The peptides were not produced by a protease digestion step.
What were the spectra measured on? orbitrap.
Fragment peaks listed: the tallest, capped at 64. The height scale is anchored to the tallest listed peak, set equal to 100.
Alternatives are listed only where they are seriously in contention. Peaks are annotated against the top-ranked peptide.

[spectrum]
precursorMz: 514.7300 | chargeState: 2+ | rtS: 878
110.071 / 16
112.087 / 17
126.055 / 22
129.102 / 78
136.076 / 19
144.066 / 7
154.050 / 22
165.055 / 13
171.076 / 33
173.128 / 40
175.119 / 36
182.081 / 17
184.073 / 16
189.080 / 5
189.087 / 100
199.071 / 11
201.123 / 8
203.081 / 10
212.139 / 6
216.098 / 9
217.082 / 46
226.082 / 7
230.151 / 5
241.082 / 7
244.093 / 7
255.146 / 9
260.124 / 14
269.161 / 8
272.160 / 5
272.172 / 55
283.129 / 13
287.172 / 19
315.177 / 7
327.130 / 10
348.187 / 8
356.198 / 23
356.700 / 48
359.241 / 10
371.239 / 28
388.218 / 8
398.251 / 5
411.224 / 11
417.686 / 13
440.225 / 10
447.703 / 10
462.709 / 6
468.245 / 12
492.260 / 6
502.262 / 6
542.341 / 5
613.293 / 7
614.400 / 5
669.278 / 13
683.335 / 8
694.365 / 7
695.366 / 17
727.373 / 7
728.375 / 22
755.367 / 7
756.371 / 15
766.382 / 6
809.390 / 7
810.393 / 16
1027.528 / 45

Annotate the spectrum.
y1 (182.081), y2 (283.129), y3 (411.224), y4 (468.245), y6 (683.335), b2 (217.082), b2-H2O (199.071), a2 (189.087), internal-TGK-H2O (269.161), internal-TGK (287.172), internal-TGKT (388.218), imm(Y) (136.076)

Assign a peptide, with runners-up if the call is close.
SEENTGKTY
Assignment confidence: 0.99

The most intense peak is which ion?
Peak at m/z 189.087, assigned a2: the first 2 residues (SE), charge 1+, minus CO.